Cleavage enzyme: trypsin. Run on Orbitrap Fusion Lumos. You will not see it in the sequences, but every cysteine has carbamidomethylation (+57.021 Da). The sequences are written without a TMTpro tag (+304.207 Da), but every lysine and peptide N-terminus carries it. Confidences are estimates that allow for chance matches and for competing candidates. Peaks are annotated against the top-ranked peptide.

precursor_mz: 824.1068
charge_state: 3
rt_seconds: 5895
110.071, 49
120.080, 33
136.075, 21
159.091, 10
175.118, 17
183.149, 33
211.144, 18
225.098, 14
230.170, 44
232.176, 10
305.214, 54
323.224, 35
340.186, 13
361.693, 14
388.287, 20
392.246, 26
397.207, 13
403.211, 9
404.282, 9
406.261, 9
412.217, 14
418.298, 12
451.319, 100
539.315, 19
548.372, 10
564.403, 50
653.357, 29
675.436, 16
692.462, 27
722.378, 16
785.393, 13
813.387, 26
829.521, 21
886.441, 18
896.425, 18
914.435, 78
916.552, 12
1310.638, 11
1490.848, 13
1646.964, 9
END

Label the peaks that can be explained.
451.319 -> y1 +K, 564.403 -> y2 +L, 692.462 -> y3 +Q, 829.521 -> y4 +H, 916.552 -> y5 +S, 392.246 -> b1 +S, 539.315 -> b2 +F, 653.357 -> b3 +N, 813.387 -> b4 +C, 914.435 -> b5 +T, 1310.638 -> b9, 675.436 -> y3-NH3, 896.425 -> b5-H2O, 785.393 -> a4, 886.441 -> a5, 183.149 -> internal PI-CO, 211.144 -> internal PI, 225.098 -> internal SH, 340.186 -> internal PIE, 397.207 -> internal PIEG, 110.071 -> immonium H, 120.080 -> immonium F, 305.214 -> tag ion

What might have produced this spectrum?
SFNCTPIEGMLSHQLK 99%

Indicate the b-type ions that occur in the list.
b1, b2, b3, b4, b5 and b9.

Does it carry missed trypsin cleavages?
There are none.

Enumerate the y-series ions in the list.
y1, y2, y3, y4 and y5.